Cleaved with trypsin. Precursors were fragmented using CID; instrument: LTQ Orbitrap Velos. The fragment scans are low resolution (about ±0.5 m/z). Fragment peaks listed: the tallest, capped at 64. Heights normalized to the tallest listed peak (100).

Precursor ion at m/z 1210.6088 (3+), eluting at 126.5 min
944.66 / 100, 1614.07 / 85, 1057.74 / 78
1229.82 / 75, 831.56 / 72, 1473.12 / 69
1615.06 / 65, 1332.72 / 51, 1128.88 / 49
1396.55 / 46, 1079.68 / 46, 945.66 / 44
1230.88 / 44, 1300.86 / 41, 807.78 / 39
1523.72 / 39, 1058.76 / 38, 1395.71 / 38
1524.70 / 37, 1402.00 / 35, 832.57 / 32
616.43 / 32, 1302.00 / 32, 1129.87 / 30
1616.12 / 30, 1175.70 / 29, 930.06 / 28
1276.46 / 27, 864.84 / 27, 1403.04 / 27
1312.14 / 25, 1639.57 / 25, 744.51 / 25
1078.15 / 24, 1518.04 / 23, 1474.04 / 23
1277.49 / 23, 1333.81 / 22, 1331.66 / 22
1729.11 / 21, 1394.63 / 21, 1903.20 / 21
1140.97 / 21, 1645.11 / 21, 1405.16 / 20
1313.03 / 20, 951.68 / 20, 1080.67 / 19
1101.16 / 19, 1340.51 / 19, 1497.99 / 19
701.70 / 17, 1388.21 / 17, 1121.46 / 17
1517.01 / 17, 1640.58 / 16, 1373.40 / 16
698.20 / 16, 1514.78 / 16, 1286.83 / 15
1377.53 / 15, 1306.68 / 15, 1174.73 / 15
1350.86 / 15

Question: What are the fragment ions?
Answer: y9 at 944.66 | y16 at 1614.07 | y10 at 1057.74 | y12 at 1229.82 | y8 at 831.56 | y27(2+) at 1473.12 | y16 13C at 1615.06 | y11 at 1128.88 | b10 at 1079.68 | y9 13C at 945.66 | y12 13C at 1230.88 | y13 at 1300.86 | y28(2+) at 1523.72 | y10 13C at 1058.76 | y14 at 1402.00 | y8 13C at 832.57 | y6 at 616.43 | y13 13C at 1302.00 | y11 13C at 1129.87 | b11-NH3 at 1175.70 | y24(2+) at 1276.46 | y17(2+) at 864.84 | y14 13C at 1403.04 | y7 at 744.51 | y30(3+) at 1078.15 | y21(2+) at 1140.97 | b9 at 951.68 | b10 13C at 1080.67 | y25(2+) at 1340.51 | b14 at 1497.99 | y14(2+) at 701.70 | y15 at 1517.01 | b11-H2O at 1174.73 | b13 at 1350.86

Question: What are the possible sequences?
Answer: GIVESVTHQQLGTFFEENPDTATAIISKAVEAAR, probability 0.90

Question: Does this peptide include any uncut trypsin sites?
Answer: 1, C-terminal to K28.